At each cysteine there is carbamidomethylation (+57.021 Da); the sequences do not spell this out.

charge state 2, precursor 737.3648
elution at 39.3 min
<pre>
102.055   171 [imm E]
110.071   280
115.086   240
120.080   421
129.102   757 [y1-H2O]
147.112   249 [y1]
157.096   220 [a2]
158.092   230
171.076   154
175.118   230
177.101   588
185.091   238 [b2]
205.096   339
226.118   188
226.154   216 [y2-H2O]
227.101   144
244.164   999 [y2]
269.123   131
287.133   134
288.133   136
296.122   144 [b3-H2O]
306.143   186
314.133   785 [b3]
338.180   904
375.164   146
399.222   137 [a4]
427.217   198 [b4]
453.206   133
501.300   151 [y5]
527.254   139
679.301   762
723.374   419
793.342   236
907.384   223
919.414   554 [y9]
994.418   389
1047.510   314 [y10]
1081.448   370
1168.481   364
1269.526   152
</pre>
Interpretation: SPELKGDMDVSAPK (prob. 0.99)
Modifications: none; Chemical formula: C62H104N16O23S; Theoretical neutral mass: 1472.7181 Da; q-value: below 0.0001; Protein match: AHNAK nucleoprotein (AHNAK, A0A671VWS5); Residues: 5999-6012; Order taken from the database: S1-P2, G6-D9, V10-A12
Probably mixed in: GFTSSSNNPEDYR (2+, m/z 737.32): 175.12 [y1] | 205.10 [b2] | 306.14 [b3] | 338.18 [y2] | 453.21 [y3] | 679.30 [y5] | 793.34 [y6] | 907.38 [y7] | 994.42 [y8] | 1081.45 [y9] | 1168.48 [y10] | 1269.53 [y11]

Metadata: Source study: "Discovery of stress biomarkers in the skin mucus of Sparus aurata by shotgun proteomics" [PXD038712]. Sample source (organism): Sparus aurata. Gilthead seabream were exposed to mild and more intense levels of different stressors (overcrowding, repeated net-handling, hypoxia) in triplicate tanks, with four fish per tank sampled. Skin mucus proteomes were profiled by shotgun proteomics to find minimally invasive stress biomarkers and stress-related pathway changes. Protein digestion was performed with trypsin. Acquisition was done on Q Exactive.